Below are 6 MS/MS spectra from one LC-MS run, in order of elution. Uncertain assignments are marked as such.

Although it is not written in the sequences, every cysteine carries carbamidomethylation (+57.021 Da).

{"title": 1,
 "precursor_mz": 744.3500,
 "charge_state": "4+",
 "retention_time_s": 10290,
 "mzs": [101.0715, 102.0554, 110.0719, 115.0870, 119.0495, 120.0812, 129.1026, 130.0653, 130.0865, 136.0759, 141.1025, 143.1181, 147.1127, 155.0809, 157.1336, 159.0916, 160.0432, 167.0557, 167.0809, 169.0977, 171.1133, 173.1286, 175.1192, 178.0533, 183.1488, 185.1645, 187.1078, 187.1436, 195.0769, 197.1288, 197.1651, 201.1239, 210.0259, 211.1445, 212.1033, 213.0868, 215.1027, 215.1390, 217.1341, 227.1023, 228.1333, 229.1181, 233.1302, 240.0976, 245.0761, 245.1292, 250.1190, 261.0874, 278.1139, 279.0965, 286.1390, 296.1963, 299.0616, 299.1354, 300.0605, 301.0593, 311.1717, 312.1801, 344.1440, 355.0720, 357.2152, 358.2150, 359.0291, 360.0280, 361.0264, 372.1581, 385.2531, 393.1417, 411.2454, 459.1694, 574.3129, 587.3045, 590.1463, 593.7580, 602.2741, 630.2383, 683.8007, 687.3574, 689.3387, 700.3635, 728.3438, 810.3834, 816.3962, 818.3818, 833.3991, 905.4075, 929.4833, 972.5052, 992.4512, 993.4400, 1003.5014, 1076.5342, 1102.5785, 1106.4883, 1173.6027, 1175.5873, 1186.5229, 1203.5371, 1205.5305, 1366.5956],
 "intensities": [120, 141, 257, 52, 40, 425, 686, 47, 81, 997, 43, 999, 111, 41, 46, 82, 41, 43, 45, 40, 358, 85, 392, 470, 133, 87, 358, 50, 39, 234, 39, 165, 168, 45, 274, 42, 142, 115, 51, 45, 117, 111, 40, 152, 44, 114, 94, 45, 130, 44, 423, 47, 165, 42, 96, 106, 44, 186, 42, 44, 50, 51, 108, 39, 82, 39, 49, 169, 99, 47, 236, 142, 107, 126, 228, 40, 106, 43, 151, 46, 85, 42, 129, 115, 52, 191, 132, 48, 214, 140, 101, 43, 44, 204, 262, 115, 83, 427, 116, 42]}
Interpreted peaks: 175.1192 (y1 +R), 312.1801 (y2 +H), 411.2454 (y3 +V), 574.3129 (y4 +Y), 689.3387 (y5 +D), 818.3818 (y6 +E), 905.4075 (y7 +S), 992.4512 (y8 +S), 1106.4883 (y9 +N), 1203.5371 (y10 +P), 602.2741 (y10++), 1366.5956 (y11 +Y), 683.8007 (y11++), 171.1133 (b2 +GL), 286.1390 (b3 +D), 728.3438 (b7), 1003.5014 (b9 +KF), 1102.5785 (b10 +V), 1186.5229 (y10-NH3), 593.7580 (y10-NH3++), 143.1181 (a2), 187.1078 (int DV-CO), 201.1239 (int LD-CO), 212.1033 (int PN), 215.1027 (int DV), 229.1181 (int LD), 245.0761 (int ED), 279.0965 (int N(deam)Y), 299.1354 (int PNS), 344.1440 (int DVE), 459.1694 (int DVED), 630.2383 (int PNSSED), 102.0554 (E immonium), 110.0719 (H immonium), 120.0812 (F immonium), 136.0759 (Y immonium)
Candidates:
1. GLDVEDVKFVIN(deam)YDYPNSSEDYVHR, 0.85
2. GLDVEDVKFVINYDYPNSSEDYVHR isolated at M+1, 0.15
Either deamidation, or the instrument picked a heavier isotope.
Molecular formula: C133H192N32O46
Calculated mass: 2973.3668 Da
Protein's organism: Homo sapiens
Measured neutral mass: 2973.371 Da
Order not fixed by the main ion series: G1-L2, V4-V7, K8-F9, I11-D14

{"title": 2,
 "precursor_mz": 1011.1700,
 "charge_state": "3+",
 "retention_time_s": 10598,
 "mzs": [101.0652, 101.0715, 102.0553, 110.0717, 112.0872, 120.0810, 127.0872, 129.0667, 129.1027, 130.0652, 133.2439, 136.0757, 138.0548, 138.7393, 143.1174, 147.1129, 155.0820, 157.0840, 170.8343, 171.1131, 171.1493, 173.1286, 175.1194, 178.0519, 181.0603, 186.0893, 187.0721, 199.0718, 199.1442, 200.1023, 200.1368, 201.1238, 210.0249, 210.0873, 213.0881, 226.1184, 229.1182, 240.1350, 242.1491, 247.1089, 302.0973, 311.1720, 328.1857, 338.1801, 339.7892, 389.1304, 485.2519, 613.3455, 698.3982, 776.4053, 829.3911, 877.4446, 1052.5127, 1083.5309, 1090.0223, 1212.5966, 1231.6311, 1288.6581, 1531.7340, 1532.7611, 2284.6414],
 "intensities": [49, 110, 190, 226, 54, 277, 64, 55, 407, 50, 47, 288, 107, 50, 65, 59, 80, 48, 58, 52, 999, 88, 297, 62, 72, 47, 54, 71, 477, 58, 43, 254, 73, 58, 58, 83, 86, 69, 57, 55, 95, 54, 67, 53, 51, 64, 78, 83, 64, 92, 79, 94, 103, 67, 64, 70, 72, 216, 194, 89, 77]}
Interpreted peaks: 175.1194 (y1 +R), 338.1801 (y2 +Y), 485.2519 (y3 +F), 613.3455 (y4 +K), 776.4053 (y5 +Y), 877.4446 (y6 +T), 1231.6311 (y10), 1288.6581 (y11 +G), 1531.7340 (y13 +NE), 199.1442 (b2 +VV), 328.1857 (b3 +E), 829.3911 (b8), 171.1493 (a2), 127.0872 (int GP-CO), 143.1174 (int AV-CO), 155.0820 (int GP), 171.1131 (int AV), 187.0721 (int GE), 201.1238 (int VE-CO), 229.1182 (int VE), 242.1491 (int LQ), 302.0973 (int GED), 389.1304 (int SGED), 101.0715 (Q immonium), 102.0553 (E immonium), 112.0872 (R-NH3 immonium), 120.0810 (F immonium), 136.0757 (Y immonium)
Candidates:
1. VVESGEDIVLQCAVNEGSGPITYKFYR isolated at M+1, 0.85
Molecular formula: C134H208N34O44S
Calculated mass: 3029.4804 Da
Protein's organism: Homo sapiens
Measured neutral mass: 3030.488 Da (M+1 peak)
Order not fixed by the main ion series: S4-I8, V9-V14, N15-E16, S18-I21

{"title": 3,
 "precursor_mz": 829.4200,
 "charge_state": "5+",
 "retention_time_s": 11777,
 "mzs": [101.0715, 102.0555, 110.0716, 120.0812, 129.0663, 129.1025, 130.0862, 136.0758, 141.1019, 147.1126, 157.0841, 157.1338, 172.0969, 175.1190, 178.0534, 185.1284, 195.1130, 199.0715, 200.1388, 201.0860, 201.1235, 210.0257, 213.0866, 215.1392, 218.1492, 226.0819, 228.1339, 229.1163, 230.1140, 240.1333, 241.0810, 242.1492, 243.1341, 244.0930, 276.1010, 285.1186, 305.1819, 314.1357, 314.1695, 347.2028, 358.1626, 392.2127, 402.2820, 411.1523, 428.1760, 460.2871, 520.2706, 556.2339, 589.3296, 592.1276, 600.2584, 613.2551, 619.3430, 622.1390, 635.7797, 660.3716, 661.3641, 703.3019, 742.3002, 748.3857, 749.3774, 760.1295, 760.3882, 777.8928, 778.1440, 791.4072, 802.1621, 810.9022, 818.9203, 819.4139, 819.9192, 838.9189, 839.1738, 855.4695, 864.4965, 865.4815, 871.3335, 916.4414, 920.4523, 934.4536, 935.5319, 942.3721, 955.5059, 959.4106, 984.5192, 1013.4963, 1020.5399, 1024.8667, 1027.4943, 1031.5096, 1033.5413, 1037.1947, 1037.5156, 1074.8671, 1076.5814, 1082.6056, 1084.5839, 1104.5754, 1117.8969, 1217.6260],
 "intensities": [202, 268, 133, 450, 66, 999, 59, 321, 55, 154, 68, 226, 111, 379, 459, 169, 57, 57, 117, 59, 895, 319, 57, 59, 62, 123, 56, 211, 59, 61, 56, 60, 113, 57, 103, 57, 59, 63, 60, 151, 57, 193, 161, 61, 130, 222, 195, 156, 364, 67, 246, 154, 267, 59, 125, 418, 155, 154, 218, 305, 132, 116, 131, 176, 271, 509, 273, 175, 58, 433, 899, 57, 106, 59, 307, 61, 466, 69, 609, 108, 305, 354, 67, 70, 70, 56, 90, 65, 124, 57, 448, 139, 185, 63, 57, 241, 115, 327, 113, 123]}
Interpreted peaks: 175.1190 (y1 +R), 347.2028 (y3 +TA), 460.2871 (y4 +L), 589.3296 (y5 +E), 660.3716 (y6 +A), 791.4072 (y7 +M), 920.4523 (y8 +E), 1033.5413 (y9 +L), 1104.5754 (y10 +A), 749.3774 (b13++), 1037.1947 (b27+++), 1117.8969 (b29+++ +LE), 428.1760 (b7-NH3++), 102.0555 (a1), 314.1695 (int EAL), 101.0715 (Q immonium)
Candidates:
1. ERQEAEEAKEALLQASRDQKKTQEQLALEMAELTAR isolated at M+1, 0.25
2. ERQEAEEAKEALLQASRDQKKTQEQ(deam)LALEMAELTAR, 0.15
3. ERQEAEEAKEALLQASRDQKKTQ(deam)EQLALEMAELTAR, 0.15
4. ERQEAEEAKEALLQASRDQ(deam)KKTQEQLALEMAELTAR, 0.15
Measured neutral mass: 4142.064 Da (M+1 peak)

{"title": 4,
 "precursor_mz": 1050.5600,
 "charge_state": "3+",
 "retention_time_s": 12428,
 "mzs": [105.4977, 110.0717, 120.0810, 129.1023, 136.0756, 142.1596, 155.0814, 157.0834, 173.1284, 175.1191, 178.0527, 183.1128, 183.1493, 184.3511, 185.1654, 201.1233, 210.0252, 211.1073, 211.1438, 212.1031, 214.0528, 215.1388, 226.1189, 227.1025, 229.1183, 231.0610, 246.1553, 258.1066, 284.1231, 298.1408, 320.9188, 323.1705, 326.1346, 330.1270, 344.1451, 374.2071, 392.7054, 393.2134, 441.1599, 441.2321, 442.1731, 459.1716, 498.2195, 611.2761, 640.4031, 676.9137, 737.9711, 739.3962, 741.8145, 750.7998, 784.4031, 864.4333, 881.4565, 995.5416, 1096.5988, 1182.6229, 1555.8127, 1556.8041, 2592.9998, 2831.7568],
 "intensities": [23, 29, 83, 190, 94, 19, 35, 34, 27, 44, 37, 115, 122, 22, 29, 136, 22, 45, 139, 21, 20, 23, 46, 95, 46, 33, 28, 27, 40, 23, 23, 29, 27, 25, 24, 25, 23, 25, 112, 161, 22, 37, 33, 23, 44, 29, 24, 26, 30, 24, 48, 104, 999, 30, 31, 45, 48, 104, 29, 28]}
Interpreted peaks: 175.1191 (y1 +R), 784.4031 (y6), 392.7054 (y6++), 881.4565 (y7 +P), 441.2321 (y7++), 1182.6229 (y10 +STL), 1555.8127 (y13 +PLY), 229.1183 (b2 +EV), 344.1451 (b3 +D), 459.1716 (b4 +D), 864.4333 (y7-NH3), 211.1073 (b2-H2O), 326.1346 (b3-H2O), 441.1599 (b4-H2O), 201.1233 (a2), 155.0814 (int GP), 183.1493 (int IP-CO), 211.1438 (int IP), 215.1388 (int TL), 226.1189 (int PQ), 227.1025 (int PE), 231.0610 (int DD), 284.1231 (int GPE), 323.1705 (int PPQ), 330.1270 (int VDD), 374.2071 (int PLY), 498.2195 (int PEVGD), 136.0756 (Y immonium), 1556.8041 (y13 iso1)
Candidates:
1. EVDDLGPEVGDIKIIPLYSTLPPQQQQR isolated at M+1, 0.90
Molecular formula: C140H226N36O46
Calculated mass: 3147.6452 Da
Protein's organism: Homo sapiens
Measured neutral mass: 3148.658 Da (M+1 peak)
Order not fixed by the main ion series: E1-V2, L5-I15, P16-Y18, S19-L21, P23-Q27

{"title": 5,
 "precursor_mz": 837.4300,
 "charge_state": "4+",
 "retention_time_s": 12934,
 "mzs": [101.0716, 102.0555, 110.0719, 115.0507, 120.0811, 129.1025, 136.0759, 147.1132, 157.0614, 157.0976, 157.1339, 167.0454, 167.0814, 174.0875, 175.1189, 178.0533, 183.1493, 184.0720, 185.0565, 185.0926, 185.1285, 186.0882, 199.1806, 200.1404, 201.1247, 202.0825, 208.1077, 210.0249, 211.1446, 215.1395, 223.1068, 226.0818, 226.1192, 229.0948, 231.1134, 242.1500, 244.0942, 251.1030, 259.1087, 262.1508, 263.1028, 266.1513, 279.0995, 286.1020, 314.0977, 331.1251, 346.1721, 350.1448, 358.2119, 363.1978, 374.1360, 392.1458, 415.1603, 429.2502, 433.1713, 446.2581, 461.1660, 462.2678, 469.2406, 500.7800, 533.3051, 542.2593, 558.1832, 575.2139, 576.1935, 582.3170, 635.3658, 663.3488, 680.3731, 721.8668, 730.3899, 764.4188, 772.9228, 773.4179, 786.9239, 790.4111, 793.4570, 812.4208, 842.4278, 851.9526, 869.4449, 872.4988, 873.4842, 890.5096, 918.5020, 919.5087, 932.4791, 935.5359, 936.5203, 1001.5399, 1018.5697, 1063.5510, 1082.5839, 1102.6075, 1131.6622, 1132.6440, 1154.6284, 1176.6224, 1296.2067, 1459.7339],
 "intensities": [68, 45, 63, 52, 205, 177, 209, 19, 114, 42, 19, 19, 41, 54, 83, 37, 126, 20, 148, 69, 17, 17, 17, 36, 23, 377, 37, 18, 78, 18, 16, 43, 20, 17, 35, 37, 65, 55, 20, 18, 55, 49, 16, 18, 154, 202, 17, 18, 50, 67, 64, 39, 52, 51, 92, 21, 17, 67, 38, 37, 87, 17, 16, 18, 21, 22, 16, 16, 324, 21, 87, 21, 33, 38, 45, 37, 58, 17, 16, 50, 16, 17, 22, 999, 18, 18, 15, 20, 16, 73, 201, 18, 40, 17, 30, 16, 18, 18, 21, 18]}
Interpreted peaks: 175.1189 (y1 +R), 262.1508 (y2 +S), 363.1978 (y3 +T), 462.2678 (y4 +V), 533.3051 (y5 +A), 680.3731 (y6 +F), 793.4570 (y7 +I), 890.5096 (y8 +P), 1018.5697 (y9 +Q), 1131.6622 (y10 +I), 918.5020 (y25+++), 202.0825 (b2 +SN), 331.1251 (b3 +E), 346.1721 (y3-NH3), 663.3488 (y6-NH3), 872.4988 (y8-H2O), 873.4842 (y8-NH3), 1001.5399 (y9-NH3), 500.7800 (y9-H2O++), 184.0720 (b2-H2O), 185.0565 (b2-NH3), 314.0977 (b3-NH3), 461.1660 (b4-NH3), 575.2139 (b5-H2O), 576.1935 (b5-NH3), 174.0875 (a2), 129.1025 (int VG-CO), 157.0976 (int VG), 157.1339 (int LA-CO), 167.0814 (int PS-H2O), 183.1493 (int PI-CO), 185.0926 (int PS), 185.1285 (int LA), 186.0882 (int GQ), 201.1247 (int VT), 211.1446 (int PI), 226.0818 (int NE-H2O), 226.1192 (int QP), 229.0948 (int NN), 242.1500 (int QL), 244.0942 (int NE), 251.1030 (int DY-CO), 263.1028 (int FD), 279.0995 (int DY), 358.2119 (int PIF), 374.1360 (int EFD-H2O), 392.1458 (int EFD), 429.2502 (int PIFA), 469.2406 (int PSVGQ), 101.0716 (Q immonium), 102.0555 (E immonium), 110.0719 (H immonium), 120.0811 (F immonium), 136.0759 (Y immonium)
Candidates:
1. SNEFDYPSVGQLAHKLAENNIQPIFAVTSR isolated at M+1, 0.40
2. SNEFDYPSVGQLAHKLAEN(deam)NIQPIFAVTSR, 0.20
3. SNEFDYPSVGQLAHKLAENN(deam)IQPIFAVTSR, 0.15
4. SNEFDYPSVGQ(deam)LAHKLAENNIQPIFAVTSR, 0.15
Protein's organism: Homo sapiens
Measured neutral mass: 3345.691 Da (M+1 peak)

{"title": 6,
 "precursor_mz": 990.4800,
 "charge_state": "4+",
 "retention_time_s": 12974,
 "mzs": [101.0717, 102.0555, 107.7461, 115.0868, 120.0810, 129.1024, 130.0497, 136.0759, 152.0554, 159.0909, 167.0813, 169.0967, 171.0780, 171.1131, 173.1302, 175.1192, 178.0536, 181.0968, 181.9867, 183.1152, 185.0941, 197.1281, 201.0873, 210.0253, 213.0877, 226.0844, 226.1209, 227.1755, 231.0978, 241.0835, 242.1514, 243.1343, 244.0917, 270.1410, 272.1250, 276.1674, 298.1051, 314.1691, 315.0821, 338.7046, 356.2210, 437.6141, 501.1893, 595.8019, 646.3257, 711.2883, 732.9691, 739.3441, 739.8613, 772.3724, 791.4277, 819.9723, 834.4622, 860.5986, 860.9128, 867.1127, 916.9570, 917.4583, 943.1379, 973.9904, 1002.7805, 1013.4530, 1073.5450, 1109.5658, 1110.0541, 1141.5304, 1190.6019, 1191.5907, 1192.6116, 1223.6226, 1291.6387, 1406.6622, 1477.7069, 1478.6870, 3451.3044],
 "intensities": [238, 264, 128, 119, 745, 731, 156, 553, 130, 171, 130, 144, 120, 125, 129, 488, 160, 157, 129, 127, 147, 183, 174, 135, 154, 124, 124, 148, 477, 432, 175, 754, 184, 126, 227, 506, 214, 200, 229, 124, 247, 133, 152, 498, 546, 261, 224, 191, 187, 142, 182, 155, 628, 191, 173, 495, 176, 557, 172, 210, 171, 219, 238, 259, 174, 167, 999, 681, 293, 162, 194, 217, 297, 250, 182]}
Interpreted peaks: 175.1192 (y1 +R), 276.1674 (y2 +T), 834.4622 (y7), 1190.6019 (y11), 595.8019 (y11++), 1291.6387 (y12 +T), 646.3257 (y12++), 1406.6622 (y13 +D), 1477.7069 (y14 +A), 916.9570 (y17++ +LEI), 1073.5450 (y20++ +AEI), 241.0835 (b2-H2O), 298.1051 (b3-H2O), 711.2883 (b7-H2O), 102.0555 (a1), 231.0978 (a2), 242.1514 (int VAA), 244.0917 (int EGG), 272.1250 (int AAE), 314.1691 (int AEI), 101.0717 (Q immonium), 917.4583 (y17++ iso1)
Candidates:
1. EEGGENLDQAREDAQVAAEILEIADTPSGDKTSLETR isolated at M+1, 0.90
Molecular formula: C162H265N47O68
Calculated mass: 3956.8723 Da
Protein's organism: Homo sapiens
Measured neutral mass: 3957.891 Da (M+1 peak)
Order not fixed by the main ion series: E1-A17, A18-I20, L21-I23, P27-D30, K31-E35

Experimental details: This one is from Homo sapiens. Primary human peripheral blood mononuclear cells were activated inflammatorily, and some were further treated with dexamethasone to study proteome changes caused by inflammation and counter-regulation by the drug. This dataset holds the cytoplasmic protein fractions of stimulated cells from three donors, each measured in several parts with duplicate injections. Experimental condition: material: peripheral blood mononuclear cells; treatment: inflammatory stimulation; extract: cytoplasmic protein fraction; method: Q Exactive, shotgun LC-MS/MS. Digestion protease: trypsin. Ions fragmented via HCD.